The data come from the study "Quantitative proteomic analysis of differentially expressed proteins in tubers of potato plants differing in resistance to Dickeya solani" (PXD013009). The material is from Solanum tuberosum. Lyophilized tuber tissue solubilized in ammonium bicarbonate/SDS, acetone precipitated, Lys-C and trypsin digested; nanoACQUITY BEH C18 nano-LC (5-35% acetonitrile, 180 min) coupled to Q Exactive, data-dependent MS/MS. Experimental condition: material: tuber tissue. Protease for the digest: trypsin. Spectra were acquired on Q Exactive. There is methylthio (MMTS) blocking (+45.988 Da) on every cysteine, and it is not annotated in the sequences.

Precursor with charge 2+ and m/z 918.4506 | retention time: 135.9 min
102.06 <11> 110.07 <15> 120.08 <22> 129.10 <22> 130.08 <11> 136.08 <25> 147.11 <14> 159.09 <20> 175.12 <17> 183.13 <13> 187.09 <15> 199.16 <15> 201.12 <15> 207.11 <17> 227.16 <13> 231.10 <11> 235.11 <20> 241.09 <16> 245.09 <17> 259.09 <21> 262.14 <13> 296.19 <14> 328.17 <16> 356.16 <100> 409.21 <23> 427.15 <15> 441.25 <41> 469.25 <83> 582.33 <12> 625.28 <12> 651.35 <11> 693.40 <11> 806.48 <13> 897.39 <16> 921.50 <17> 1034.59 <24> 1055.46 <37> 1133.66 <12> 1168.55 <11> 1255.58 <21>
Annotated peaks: y1 175.12, y5 693.40, y6 806.48, y7 921.50, y8 1034.59, y9 1133.66, b2 259.09, a1 102.06, a2 231.10, imm(Y) 136.08
Best candidate: EEADEEVLDILELYR, 99%
Formula: C80H126N18O31
Error: +1.6 ppm
Matched intensity: 20%
Backbone bonds with an ion: 7 of 14
Order not shown by the fragments: A3-E6, L11-Y14